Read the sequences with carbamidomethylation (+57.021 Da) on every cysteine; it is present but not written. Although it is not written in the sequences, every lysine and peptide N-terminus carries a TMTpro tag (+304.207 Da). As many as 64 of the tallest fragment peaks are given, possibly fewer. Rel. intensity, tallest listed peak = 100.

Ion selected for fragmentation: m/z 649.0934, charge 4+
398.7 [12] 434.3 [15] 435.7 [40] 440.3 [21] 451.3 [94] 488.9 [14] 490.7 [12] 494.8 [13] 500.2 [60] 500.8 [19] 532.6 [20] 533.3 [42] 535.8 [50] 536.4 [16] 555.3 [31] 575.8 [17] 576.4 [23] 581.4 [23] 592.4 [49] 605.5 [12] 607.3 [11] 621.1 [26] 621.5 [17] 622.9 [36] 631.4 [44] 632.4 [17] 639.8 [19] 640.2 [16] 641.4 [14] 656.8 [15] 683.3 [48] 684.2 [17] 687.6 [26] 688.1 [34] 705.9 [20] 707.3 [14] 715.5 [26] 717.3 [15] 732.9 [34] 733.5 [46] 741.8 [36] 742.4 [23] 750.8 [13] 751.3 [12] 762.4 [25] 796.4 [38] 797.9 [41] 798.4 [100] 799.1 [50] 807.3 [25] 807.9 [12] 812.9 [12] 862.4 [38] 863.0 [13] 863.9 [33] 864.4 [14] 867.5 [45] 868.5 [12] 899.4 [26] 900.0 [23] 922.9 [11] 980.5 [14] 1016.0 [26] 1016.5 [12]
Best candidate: LDAEHEAIETSLLALQDHAGR
Reliability: confident
Modified residues: only the fixed ones
Chemical formula: C105[13C]7H182N30[15N]2O38
Monoisotopic mass: 2592.3468 Da
Share of listed intensity explained: 47%
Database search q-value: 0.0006
From protein: Uncharacterized protein (KY5_2807, A0A291Q8L1)
Organism: Streptomyces formicae
Precursor neutral mass: 2592.344 Da
Stretches of unproven order: L1-D2, A3-E4, H18-R21
Peak annotations: 398.7: y7²⁺, 434.3: y8²⁺, 435.7: b5²⁺, 440.3: y4, 500.2: b6²⁺, 533.3: b2, 535.8: b7²⁺, 555.3: y5, 576.4: a3, 592.4: b8²⁺, 656.8: b9²⁺, 683.3: y6, 684.2: y6 iso1, 705.9: y13²⁺, 707.3: b10²⁺, 715.5: b4-H2O, 733.5: b4, 750.8: b11²⁺, 762.4: y14²⁺, 796.4: y7, 797.9: y15²⁺, 862.4: y16²⁺, 863.9: b13²⁺, 867.5: y8, 868.5: y8 iso1, 899.4: b14²⁺, 980.5: y9

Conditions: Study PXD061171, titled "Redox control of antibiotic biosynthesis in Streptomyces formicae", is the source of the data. The sample was taken from Streptomyces formicae. Experimental condition: material: whole-cell biomass; medium: SFM agar; time: 5 days growth. Digest: trypsin. Setup: Orbitrap Eclipse, CID. Expect fragment mass errors of up to 0.5 m/z.